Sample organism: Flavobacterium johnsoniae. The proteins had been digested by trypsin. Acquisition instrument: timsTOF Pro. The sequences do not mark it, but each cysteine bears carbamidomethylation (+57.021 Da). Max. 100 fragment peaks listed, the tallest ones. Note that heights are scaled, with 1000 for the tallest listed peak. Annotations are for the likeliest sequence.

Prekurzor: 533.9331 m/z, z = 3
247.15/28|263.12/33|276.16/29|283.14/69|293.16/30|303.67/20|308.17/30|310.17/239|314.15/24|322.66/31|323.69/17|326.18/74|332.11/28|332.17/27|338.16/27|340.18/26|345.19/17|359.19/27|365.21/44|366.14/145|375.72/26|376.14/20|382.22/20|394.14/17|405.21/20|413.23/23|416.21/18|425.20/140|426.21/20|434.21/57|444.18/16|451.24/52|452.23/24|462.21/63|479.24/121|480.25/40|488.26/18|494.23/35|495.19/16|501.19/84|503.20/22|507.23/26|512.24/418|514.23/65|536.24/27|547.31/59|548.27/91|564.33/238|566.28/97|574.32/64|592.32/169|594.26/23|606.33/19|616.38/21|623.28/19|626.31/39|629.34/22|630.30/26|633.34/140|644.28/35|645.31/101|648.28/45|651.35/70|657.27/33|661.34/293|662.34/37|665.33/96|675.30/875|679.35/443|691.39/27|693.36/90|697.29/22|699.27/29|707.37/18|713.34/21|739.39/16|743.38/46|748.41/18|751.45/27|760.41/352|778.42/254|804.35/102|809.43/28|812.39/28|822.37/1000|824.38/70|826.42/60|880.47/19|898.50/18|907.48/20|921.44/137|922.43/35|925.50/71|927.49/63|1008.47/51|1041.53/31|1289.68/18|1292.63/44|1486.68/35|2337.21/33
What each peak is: 310.17: y2; 425.20: y3; 512.24: y4; 675.30: y5; 822.37: y6; 921.44: y7; 1008.47: y8; 1486.68: y12; 479.24: b4; 592.32: b5; 679.35: b6; 340.18: b6^2+; 778.42: b7; 925.50: b8; 494.23: y4-H2O; 804.35: y6-H2O; 462.21: b4-NH3; 574.32: b5-H2O; 661.34: b6-H2O; 662.34: b6-NH3; 760.41: b7-H2O; 907.48: b8-H2O; 451.24: a4; 564.33: a5; 247.15: internal-VF
Potential peptides: {"LNHNLSVFYSDYK": 0.99}
Formula: C74H106N18O22 | Calculated monoisotopic mass: 1598.7729 Da | Precursor error: +2.8 ppm | Explained intensity: 64% | Protein match: Outer membrane receptor proteins, mostly Fe transport (SAMN05444388_103133, A0A1M5KNR4) | Position in protein: 424-436 | Order taken from the database: N2-N4, Y12-K13